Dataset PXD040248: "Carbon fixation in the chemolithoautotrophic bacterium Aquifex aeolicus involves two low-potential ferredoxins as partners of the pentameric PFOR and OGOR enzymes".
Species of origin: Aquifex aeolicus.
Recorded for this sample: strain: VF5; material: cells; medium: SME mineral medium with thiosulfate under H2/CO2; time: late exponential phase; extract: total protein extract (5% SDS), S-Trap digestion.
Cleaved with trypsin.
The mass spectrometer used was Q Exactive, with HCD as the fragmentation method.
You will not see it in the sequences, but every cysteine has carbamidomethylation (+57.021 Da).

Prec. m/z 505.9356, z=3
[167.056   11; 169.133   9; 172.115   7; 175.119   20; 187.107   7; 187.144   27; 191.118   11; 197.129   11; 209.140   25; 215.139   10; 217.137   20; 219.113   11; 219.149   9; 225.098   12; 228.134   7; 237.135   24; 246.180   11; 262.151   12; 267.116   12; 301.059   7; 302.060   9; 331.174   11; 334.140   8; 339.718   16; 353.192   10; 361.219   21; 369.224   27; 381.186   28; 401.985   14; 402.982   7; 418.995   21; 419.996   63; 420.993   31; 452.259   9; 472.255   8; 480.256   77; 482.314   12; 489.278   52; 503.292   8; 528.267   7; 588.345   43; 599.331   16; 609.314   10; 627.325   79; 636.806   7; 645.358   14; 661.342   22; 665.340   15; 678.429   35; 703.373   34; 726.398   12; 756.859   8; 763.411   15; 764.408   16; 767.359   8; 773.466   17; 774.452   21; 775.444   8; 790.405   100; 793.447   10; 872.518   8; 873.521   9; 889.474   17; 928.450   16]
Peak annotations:
ion	m/z
y(1) +R	175.119
y(2) +S	262.151
y(3) +V	361.219
y(4) +Q	489.278
y(5) +V	588.345
y(6) +D	703.373
y(7) +S	790.405
y(8) +V	889.474
b(2) +HS	225.098
b(4) +GV	381.186
b(5) +V	480.256
b(6) +F	627.325
b(7) +V	726.398
b(9) +SD	928.450
y(4)-NH3	472.255
b(6)-H2O	609.314
a(4)	353.192
a(5)	452.259
a(6)	599.331
internal VS	187.107
internal VQ	228.134
Hits:
#1 HSGVVFVSDVQVSR	confident, 99%
Mods: none | Precursor error: +0.5 ppm | Bonds covered: 11 of 13 | From protein: Nitrogen regulatory protein P-II (aq_862, O67025) | Measured neutral mass: 1514.785 Da